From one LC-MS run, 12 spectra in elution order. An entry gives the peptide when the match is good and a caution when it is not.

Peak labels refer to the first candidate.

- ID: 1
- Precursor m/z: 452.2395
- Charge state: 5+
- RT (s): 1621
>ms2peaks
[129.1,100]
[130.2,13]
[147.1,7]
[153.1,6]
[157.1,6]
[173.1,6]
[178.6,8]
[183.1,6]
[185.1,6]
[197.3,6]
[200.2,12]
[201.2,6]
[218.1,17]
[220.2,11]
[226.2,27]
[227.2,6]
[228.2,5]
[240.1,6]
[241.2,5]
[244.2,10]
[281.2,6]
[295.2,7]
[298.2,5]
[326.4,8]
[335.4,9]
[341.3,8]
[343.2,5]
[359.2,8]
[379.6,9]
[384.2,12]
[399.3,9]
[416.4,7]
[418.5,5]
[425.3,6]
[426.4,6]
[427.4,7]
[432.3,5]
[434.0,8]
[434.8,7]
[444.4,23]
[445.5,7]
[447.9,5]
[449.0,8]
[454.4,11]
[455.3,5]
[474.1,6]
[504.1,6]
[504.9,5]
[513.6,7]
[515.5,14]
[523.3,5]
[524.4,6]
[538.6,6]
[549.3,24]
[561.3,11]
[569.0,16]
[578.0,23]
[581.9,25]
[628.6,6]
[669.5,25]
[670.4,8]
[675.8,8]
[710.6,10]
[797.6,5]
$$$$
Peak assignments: {"218.1": "y2", "444.4": "y4", "669.5": "y6", "335.4": "y6++", "797.6": "y7", "399.3": "y7++", "578.0": "y10++", "675.8": "y12++", "581.9": "y15+++", "200.2": "b2", "384.2": "b4", "515.5": "b5", "129.1": "y1-H2O", "569.0": "y10-H2O++", "710.6": "y13-H3PO4++", "183.1": "b2-NH3", "445.5": "y4 M+1", "670.4": "y6 M+1"}
Best hit: AKSPMPKS(+79.97)PVEEVKPKPEAK (95%)
Backbone bonds with an ion: 9 of 19
Protein's organism: Mus musculus

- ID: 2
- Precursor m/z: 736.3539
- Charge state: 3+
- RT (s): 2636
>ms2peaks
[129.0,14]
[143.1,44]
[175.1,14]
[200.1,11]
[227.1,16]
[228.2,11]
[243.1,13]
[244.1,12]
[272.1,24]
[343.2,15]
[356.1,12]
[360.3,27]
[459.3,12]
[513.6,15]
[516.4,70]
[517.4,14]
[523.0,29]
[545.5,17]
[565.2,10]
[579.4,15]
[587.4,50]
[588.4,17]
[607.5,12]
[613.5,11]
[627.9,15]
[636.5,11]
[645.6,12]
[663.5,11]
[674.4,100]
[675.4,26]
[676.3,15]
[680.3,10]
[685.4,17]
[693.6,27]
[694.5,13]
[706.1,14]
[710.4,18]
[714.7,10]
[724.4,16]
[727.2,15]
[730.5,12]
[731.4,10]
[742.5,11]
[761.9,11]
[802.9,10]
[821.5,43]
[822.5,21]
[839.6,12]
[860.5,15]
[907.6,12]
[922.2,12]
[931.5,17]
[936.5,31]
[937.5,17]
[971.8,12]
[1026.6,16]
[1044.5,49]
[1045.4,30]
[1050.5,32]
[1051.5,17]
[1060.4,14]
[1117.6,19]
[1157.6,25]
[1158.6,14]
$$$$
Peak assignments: {"175.1": "y1", "360.3": "y3", "459.3": "y4", "516.4": "y5", "587.4": "y6", "674.4": "y7", "821.5": "y8", "936.5": "y9", "1050.5": "y10", "742.5": "b6", "1044.5": "b9", "523.0": "b9++", "1157.6": "b10", "579.4": "b10++", "636.5": "b11++", "143.1": "a1", "272.1": "b2 or y2-NH3", "724.4": "b6-H2O or y14-H2O++", "730.5": "precursor-H2O+++", "517.4": "y5 M+1", "588.4": "y6 M+1", "675.4": "y7 M+1", "822.5": "y8 M+1", "937.5": "y9 M+1", "1045.4": "b9 M+1", "1051.5": "y10 M+1", "1158.6": "b10 M+1"}
Best hit: (+57.02)-LTGFHETSNINDFSAGVANR (50%); or LTGFH(+57.02)ETSNINDFSAGVANR (20%)
The peaks do not settle the modification site.

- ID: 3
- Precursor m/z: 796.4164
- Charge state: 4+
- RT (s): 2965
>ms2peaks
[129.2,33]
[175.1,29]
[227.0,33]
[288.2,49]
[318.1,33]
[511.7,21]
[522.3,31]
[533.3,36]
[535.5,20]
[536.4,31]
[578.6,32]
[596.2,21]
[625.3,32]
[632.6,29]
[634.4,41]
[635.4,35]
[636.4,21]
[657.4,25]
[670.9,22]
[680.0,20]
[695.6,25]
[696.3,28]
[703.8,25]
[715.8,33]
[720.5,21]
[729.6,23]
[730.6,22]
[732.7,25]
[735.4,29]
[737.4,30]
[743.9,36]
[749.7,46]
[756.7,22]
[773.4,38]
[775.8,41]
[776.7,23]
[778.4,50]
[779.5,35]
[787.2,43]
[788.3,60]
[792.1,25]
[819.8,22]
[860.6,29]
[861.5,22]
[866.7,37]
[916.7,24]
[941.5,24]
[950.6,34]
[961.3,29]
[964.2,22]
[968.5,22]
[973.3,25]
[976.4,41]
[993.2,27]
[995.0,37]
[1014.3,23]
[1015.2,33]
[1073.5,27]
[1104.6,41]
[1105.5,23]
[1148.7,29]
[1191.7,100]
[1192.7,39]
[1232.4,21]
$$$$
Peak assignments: {"175.1": "y1", "288.2": "y2", "522.3": "y4", "866.7": "y7", "961.3": "y17++", "788.3": "y21+++", "1232.4": "y22++", "720.5": "b6", "1148.7": "b10", "578.6": "b15+++", "916.7": "b16++", "973.3": "b17++", "773.4": "b21+++", "964.2": "b17-H2O++", "792.1": "precursor-H2O++++"}
Best hit: (+43.01)-NSKPIHTTILNPHVHVIGEDAAC(+57.02)IAYIR (80%)

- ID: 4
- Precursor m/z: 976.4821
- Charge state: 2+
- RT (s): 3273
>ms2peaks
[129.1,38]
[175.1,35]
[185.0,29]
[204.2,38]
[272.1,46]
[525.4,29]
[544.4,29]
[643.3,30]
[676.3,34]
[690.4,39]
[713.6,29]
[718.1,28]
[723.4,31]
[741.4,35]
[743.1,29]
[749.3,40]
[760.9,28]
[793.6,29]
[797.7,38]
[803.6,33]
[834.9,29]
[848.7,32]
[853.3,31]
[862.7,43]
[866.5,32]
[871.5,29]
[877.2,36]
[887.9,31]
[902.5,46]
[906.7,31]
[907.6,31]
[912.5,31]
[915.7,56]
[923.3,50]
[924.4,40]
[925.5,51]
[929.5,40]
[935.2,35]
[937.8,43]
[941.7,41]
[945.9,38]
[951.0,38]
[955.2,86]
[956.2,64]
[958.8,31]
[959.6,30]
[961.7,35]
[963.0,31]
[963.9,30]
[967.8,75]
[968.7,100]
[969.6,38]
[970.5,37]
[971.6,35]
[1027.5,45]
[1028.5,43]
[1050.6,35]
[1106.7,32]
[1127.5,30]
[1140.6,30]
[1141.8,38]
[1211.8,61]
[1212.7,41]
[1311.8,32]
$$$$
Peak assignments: no assignments
Best hit: no reliable match

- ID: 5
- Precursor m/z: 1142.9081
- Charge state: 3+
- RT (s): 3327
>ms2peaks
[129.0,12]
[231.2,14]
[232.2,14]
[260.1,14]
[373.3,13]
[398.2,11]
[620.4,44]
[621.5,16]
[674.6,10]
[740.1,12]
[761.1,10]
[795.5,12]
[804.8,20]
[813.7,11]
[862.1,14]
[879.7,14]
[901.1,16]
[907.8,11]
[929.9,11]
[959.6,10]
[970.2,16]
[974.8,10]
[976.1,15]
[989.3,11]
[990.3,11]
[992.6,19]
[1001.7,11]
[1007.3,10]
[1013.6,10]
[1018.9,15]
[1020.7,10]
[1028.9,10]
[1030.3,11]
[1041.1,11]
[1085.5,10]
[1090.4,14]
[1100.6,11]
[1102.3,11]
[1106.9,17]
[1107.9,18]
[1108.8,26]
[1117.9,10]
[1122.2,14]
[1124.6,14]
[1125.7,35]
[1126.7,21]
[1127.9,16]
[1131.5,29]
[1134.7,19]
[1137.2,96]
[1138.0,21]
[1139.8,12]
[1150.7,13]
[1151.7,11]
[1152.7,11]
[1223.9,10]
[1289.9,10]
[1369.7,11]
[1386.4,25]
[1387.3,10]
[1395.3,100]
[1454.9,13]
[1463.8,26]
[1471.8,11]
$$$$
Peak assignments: {"1471.8": "y11", "862.1": "y13++", "1289.9": "y21++", "1395.3": "y23++", "1463.8": "y24++", "260.1": "b2", "373.3": "b3", "1007.3": "b9", "740.1": "b13++", "1028.9": "b18++", "620.4": "b5-H2O", "901.1": "b16-H2O++", "232.2": "a2", "1137.2": "precursor-H2O+++", "621.5": "b5-H2O M+1"}
Best hit: C(+57.02)VIKHPNGTQETILLNHTFN(+0.98)ETQIEWFR (75%); or C(+57.02)VIKHPNGTQETILLNHTFNETQ(+0.98)IEWFR (10%)
The peaks do not settle the modification site.
Protein's organism: Mus musculus

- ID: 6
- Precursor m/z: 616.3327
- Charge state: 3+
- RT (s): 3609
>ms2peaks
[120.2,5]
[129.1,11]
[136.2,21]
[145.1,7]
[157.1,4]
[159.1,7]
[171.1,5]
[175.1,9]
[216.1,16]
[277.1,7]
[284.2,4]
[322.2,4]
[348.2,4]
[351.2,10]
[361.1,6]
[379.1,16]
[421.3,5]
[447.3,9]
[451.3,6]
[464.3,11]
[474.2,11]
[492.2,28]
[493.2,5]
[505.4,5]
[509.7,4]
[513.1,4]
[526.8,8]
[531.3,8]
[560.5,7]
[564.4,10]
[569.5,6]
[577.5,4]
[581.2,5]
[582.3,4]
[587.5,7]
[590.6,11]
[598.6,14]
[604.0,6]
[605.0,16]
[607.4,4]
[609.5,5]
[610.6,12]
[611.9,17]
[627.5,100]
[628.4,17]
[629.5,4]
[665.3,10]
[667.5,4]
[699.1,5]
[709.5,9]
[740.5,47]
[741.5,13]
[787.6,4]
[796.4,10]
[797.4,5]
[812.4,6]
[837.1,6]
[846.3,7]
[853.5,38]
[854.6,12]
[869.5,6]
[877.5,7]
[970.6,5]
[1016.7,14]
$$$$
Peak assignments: {"175.1": "y1", "322.2": "y2", "451.3": "y3", "564.4": "y4", "665.3": "y5", "812.4": "y6", "869.5": "y7", "970.6": "y8", "796.4": "y14++", "709.5": "b6", "877.5": "b8", "699.1": "b13++", "129.1": "a1", "610.6": "precursor-H2O+++", "120.2": "imm(F)"}
Best hit: (+43.01)-LVARPEPATGFTLEFR (85%)
Backbone bonds with an ion: 10 of 15
Protein's organism: Mus musculus

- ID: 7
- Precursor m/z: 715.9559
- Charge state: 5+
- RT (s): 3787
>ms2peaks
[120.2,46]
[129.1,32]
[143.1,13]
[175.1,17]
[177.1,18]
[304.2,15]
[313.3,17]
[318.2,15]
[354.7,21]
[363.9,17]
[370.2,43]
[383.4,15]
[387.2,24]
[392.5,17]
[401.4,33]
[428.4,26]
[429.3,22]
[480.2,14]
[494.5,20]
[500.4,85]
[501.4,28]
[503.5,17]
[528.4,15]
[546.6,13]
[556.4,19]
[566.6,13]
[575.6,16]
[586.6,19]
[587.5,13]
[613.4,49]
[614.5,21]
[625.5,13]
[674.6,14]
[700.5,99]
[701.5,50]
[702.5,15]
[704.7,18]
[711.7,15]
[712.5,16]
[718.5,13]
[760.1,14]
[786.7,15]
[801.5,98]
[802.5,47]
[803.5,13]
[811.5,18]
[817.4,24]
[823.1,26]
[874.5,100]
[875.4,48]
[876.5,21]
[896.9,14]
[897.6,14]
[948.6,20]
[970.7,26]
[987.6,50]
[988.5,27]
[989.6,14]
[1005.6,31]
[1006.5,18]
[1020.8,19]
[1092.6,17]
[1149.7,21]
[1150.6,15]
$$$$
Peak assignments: {"175.1": "y1", "304.2": "y2", "718.5": "y5", "313.3": "b3", "428.4": "b4", "556.4": "b5", "817.4": "b7", "874.5": "b8", "987.6": "b9", "494.5": "b9++", "823.1": "b24+++", "1092.6": "y9-H2O", "528.4": "a5", "712.5": "precursor-H2O^5", "120.2": "imm(F)", "875.4": "b8 M+1", "988.5": "b9 M+1"}
Best hit: KLADQC(+57.02)TGLQGFLVFHSFGGGTGSGFTSLLM(+57.02)ER (35%)

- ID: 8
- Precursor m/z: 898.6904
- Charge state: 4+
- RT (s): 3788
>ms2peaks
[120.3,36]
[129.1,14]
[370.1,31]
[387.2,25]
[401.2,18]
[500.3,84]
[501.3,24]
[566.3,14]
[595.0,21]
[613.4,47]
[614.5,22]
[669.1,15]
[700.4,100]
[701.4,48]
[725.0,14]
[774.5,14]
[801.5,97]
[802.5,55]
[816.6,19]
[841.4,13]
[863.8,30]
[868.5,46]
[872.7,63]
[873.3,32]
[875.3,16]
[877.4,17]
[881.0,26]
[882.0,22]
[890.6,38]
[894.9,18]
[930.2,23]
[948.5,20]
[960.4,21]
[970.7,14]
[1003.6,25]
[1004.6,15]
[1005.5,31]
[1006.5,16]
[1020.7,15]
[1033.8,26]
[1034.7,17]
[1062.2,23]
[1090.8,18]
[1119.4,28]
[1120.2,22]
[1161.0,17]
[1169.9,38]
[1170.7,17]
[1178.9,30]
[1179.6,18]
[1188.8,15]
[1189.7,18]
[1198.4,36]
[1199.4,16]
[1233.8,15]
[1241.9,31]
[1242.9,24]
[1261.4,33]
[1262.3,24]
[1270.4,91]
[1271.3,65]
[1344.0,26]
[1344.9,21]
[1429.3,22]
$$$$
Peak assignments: {"881.0": "y17++", "863.8": "y24+++", "890.6": "b8", "1003.6": "b9", "566.3": "b10++", "1188.8": "b11", "595.0": "b11++", "725.0": "b13++", "774.5": "b14++", "960.4": "b17++", "1033.8": "b18++", "1062.2": "b19++", "1090.8": "b20++", "1119.4": "b21++", "1169.9": "b22++", "1198.4": "b23++", "1241.9": "b24++", "1270.4": "b25++", "1344.0": "b26++", "930.2": "b27+++", "1179.6": "y10-H2O", "120.3": "imm(F)", "1004.6": "b9 M+1"}
Best hit: KLSDQC(+57.02)TGLQGFLVFHSFGGGTGSGFTSLLM(+57.02)ER (60%); or KLSDQC(+57.02)TGLQGFLVFHSFGGGTGSGFTSLLME(+57.02)R (5%)
The peaks do not settle the modification site.

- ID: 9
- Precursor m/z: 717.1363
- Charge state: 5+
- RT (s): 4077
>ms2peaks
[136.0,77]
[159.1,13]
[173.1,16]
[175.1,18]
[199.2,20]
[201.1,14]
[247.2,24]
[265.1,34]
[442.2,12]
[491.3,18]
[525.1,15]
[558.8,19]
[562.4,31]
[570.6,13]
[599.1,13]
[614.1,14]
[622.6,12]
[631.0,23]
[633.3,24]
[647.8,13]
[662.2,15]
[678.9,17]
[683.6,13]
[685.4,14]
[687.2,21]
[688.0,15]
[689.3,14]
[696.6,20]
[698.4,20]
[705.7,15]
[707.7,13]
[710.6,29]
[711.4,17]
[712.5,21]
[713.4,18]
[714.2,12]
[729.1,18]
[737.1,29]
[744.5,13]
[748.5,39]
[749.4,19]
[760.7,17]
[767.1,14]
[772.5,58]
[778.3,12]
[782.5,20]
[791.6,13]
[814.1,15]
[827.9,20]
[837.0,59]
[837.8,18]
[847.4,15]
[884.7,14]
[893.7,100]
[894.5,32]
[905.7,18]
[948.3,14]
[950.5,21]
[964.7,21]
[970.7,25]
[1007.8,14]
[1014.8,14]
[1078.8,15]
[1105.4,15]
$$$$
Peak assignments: {"175.1": "y1", "698.4": "y6", "562.4": "y9++", "631.0": "y10++", "737.1": "y12++", "772.5": "y13++", "837.0": "y14++", "893.7": "y15++", "970.7": "y25+++", "525.1": "b4-H2O", "265.1": "a2", "136.0": "imm(Y)"}
Best hit: EYYSEADASHC(+57.02)IQQILEAVLHC(+57.02)HQMGVVHR picked at isotope +1 (60%); or EYYSEADASHC(+57.02)IQQ(+0.98)ILEAVLHC(+57.02)HQMGVVHR (10%); or EYYSEADASHC(+57.02)IQQILEAVLHC(+57.02)HQ(+0.98)MGVVHR (5%); or EYYSEADASHC(+57.02)IQ(+0.98)QILEAVLHC(+57.02)HQMGVVHR (5%)

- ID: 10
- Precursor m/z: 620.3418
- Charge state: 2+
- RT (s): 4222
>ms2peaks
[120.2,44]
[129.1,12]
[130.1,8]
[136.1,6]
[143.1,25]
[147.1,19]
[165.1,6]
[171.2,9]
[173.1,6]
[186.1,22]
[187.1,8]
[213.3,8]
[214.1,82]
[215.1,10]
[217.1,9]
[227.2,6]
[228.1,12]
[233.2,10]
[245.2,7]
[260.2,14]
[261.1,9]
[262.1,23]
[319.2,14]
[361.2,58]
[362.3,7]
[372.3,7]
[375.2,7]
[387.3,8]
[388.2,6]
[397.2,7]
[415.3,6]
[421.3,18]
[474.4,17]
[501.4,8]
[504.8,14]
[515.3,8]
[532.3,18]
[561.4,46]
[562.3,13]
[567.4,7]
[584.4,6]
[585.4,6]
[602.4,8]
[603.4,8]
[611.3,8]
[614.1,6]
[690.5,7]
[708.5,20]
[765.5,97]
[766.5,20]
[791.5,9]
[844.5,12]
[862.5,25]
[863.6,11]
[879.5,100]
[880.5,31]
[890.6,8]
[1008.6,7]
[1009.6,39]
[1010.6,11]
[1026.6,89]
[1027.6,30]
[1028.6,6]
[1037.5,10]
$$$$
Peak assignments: {"147.1": "y1", "260.2": "y2", "474.4": "y4", "561.4": "y5", "708.5": "y6", "765.5": "y7", "879.5": "y8", "1026.6": "y9", "214.1": "b2", "532.3": "b5", "129.1": "y1-H2O", "690.5": "y6-H2O", "1008.6": "y9-H2O", "1009.6": "y9-NH3", "504.8": "y9-H2O++", "515.3": "b5-NH3", "186.1": "a2", "361.2": "b3 or y3", "862.5": "y8-NH3 or b8-NH3", "611.3": "precursor-H2O++", "120.2": "imm(F)", "562.3": "y5 M+1", "766.5": "y7 M+1", "880.5": "y8 M+1", "1010.6": "y9-NH3 M+1", "1027.6": "y9 M+1"}
Best hit: (+43.01)-GIFNGFSITLK (85%)
Backbone bonds with an ion: 8 of 10
Protein's organism: Mus musculus

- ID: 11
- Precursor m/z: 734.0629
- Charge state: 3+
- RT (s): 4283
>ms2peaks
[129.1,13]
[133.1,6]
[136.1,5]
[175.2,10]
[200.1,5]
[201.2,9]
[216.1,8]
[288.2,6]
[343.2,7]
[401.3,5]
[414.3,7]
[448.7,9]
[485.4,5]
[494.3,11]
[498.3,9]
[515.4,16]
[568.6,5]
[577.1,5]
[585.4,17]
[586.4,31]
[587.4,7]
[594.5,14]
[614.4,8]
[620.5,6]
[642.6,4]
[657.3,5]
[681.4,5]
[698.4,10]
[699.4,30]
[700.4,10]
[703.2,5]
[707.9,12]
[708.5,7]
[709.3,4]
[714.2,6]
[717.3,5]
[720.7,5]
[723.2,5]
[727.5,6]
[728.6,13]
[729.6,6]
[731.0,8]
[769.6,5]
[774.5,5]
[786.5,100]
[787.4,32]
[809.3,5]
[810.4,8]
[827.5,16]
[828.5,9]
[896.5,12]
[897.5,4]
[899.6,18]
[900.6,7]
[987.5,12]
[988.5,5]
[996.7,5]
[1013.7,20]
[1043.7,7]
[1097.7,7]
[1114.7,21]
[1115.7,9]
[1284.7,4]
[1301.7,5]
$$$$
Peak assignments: {"175.2": "y1", "288.2": "y2", "401.3": "y3", "201.2": "y3++", "515.4": "y4", "586.4": "y5", "699.4": "y6", "786.5": "y7", "899.6": "y8", "1114.7": "y10", "585.4": "b5", "698.4": "b6", "827.5": "b7", "414.3": "b7++", "987.5": "b8", "494.3": "b8++", "594.5": "b10++", "1301.7": "b11", "707.9": "b12++", "769.6": "y7-NH3", "996.7": "y9-NH3", "1097.7": "y10-NH3", "810.4": "b7-NH3", "498.3": "y4-NH3 or y9-H2O++", "1013.7": "y9 or b18++", "587.4": "y5 M+1", "700.4": "y6 M+1", "787.4": "y7 M+1", "828.5": "b7 M+1", "988.5": "b8 M+1", "1115.7": "y10 M+1"}
Best hit: (+43.01)-GIKNELEC(+57.02)VTNISLANIIR (90%)
Backbone bonds with an ion: 14 of 18
Protein's organism: Mus musculus

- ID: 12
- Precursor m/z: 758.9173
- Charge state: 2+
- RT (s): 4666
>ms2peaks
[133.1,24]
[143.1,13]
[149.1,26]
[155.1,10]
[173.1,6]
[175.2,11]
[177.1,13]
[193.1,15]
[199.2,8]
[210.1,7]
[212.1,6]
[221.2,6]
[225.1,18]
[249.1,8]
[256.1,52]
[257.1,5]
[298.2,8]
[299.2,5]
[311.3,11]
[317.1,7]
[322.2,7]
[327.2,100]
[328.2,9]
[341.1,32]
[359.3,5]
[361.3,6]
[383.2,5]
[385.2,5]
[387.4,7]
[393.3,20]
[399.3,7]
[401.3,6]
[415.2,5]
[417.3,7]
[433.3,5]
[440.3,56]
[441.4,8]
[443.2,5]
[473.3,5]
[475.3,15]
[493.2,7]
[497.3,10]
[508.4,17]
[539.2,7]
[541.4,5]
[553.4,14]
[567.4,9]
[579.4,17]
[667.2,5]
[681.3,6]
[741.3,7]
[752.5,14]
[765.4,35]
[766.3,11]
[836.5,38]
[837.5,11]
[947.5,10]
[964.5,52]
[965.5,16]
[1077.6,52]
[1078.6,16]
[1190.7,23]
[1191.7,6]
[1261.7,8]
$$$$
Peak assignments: {"175.2": "y1", "322.2": "y2", "393.3": "y3", "508.4": "y4", "579.4": "y5", "765.4": "y6", "383.2": "y6++", "836.5": "y7", "964.5": "y8", "1077.6": "y9", "539.2": "y9++", "1190.7": "y10", "1261.7": "y11", "143.1": "b1", "256.1": "b2", "327.2": "b3", "440.3": "b4", "553.4": "b5", "681.3": "b6", "752.5": "b7", "947.5": "y8-NH3", "441.4": "b4 M+1", "766.3": "y6 M+1", "837.5": "y7 M+1", "965.5": "y8 M+1", "1078.6": "y9 M+1", "1191.7": "y10 M+1"}
Best hit: (+43.01)-VLALIQAWADAFR (90%)
Backbone bonds with an ion: 12 of 12
Protein's organism: Mus musculus

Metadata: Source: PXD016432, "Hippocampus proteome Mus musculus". The sample originates from Mus musculus. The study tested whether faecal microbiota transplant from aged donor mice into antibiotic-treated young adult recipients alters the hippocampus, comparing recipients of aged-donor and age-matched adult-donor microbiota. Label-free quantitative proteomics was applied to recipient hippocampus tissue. The digestion used trypsin. Which instrument and fragmentation? Orbitrap Fusion ETD and HCD. Expect fragment mass errors of up to 0.5 m/z.